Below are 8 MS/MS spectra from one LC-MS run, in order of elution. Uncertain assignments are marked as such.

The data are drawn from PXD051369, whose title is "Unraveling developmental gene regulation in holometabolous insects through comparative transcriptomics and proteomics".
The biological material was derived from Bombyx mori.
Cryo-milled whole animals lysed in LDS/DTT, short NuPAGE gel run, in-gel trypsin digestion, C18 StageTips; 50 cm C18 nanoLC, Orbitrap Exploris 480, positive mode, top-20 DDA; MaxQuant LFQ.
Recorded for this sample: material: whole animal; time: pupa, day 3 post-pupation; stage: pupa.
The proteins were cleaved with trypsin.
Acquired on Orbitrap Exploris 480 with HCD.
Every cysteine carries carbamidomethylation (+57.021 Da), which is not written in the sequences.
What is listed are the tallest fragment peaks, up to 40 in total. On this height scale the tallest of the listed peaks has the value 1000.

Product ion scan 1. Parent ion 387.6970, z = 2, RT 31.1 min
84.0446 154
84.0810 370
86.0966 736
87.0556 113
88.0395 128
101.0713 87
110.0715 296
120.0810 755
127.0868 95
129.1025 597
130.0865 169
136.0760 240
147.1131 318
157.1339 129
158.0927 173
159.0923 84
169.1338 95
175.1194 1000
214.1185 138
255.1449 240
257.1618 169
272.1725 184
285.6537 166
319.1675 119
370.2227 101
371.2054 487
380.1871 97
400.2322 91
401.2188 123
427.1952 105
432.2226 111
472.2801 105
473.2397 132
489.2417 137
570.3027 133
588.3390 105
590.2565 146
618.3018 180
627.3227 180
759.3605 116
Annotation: [(175.1194, "y1"), (272.1725, "y2"), (570.3027, "y5"), (285.6537, "y5^2+"), (627.3227, "y6"), (158.0927, "y1-NH3"), (255.1449, "y2-NH3"), (87.0556, "N immonium"), (120.0810, "F immonium")]
Peptide: FGPNSPR (probable, 90%)
Elemental formula: C34H51N11O10
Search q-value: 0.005

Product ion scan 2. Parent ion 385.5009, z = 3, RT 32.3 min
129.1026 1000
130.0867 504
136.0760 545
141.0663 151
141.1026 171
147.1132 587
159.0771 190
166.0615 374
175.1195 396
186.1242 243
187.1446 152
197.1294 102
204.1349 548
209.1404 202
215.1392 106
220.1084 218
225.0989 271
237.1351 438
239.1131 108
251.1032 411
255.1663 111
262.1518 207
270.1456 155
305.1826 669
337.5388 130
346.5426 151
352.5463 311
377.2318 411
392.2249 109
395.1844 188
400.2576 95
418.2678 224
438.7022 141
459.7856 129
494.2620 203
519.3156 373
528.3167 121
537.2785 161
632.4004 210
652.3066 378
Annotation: [(175.1195, "y1"), (262.1518, "y2"), (537.2785, "y4"), (652.3066, "y5"), (395.1844, "y6^2+"), (438.7022, "y7^2+"), (251.1032, "a2"), (136.0760, "Y immonium")]
Peptide: DYSHDQFSR (secure, 98%)
Elemental formula: C49H67N15O18
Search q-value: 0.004
Protein match: Phosphatidylinositol-3-phosphatase SAC1 (A0A8R2R6M3)
Position in protein: 179-187

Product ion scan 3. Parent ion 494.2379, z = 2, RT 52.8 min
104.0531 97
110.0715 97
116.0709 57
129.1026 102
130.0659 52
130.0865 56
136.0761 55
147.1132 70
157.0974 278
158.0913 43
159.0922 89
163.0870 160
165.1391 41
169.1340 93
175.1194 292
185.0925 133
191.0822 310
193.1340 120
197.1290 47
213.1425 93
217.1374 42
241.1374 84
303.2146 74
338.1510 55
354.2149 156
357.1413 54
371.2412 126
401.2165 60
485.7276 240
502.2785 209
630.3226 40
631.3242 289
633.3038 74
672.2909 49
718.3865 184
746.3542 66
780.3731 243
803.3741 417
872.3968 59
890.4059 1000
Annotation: none
Peptide: not identified

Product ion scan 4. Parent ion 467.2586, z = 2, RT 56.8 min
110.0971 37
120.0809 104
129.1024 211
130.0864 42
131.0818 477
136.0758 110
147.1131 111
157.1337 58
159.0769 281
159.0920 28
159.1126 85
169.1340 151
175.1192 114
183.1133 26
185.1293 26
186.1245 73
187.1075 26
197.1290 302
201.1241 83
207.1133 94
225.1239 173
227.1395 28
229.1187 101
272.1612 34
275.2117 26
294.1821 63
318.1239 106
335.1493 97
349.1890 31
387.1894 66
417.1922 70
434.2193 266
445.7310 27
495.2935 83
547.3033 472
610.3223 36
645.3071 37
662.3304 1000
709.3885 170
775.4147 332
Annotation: none
Peptide: no peptide assigned
Seems to contain ions of: SAIDIVCR [z=2] - b2 159.0769, y1 175.1192, b3 272.1612, y2 335.1493, b4 387.1894, y3 434.2193, y4 547.3033, y5 662.3304, y6 775.4147

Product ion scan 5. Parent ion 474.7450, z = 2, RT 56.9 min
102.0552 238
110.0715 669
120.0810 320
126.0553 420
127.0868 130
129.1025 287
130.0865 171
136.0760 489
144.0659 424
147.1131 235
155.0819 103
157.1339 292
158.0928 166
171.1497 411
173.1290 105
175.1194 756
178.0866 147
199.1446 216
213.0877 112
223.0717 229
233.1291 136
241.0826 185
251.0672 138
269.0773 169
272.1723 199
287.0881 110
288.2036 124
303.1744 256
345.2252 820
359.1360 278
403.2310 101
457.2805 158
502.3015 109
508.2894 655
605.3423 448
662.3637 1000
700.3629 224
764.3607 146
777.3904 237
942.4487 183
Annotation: [(175.1194, "y1"), (403.2310, "y3"), (502.3015, "y4"), (764.3607, "y6"), (158.0928, "y1-NH3"), (700.3629, "y6-CH4SO"), (157.1339, "a2")]
Peptide: ALDM[Oxidation]VLDR (favoured, 80%) or none of these (outside chance, 20%)

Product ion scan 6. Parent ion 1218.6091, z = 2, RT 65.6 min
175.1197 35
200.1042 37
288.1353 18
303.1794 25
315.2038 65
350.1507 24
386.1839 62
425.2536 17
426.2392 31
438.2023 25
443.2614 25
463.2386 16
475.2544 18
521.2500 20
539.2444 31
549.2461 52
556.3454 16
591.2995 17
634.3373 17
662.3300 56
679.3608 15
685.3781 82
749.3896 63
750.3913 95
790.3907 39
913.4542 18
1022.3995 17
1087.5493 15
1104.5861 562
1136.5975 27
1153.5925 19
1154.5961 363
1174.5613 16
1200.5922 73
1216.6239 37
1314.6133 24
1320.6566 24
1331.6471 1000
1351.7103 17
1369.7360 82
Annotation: none
Peptide: not identified

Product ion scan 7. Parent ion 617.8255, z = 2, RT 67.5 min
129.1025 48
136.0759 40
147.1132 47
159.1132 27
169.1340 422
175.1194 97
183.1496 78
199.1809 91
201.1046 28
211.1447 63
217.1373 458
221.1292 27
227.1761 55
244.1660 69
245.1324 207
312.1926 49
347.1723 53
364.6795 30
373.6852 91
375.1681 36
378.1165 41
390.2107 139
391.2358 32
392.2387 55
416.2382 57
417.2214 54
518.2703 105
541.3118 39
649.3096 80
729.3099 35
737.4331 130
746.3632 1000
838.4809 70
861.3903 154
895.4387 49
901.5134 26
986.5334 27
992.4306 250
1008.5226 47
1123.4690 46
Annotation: [(175.1194, "y1"), (986.5334, "y8"), (221.1292, "a2")]
Peptide: FTEQQLAEIR (outside chance, 35%) or none of these (favoured, 65%)
Probable second peptide in the scan: LMMDPMTGANR [z=2] - b2 245.1324, y4 417.2214, y5 518.2703, y6 649.3096, y7 746.3632, y8 861.3903, y9 992.4306, y10 1123.4690

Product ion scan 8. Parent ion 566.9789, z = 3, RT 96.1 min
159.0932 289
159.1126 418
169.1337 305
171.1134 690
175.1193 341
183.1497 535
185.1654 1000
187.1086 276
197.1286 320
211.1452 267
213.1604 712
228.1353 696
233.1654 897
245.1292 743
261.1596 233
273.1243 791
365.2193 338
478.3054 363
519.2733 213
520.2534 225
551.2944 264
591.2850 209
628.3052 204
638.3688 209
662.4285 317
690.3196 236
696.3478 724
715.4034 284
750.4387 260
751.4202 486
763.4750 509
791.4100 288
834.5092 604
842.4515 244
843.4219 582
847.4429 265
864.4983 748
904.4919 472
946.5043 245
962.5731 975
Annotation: [(519.2733, "y5"), (715.4034, "y7"), (750.4387, "b7")]
Peptide: IHFPLAAYAPVVSADK (uncertain, 55%) or none of these (uncertain, 45%)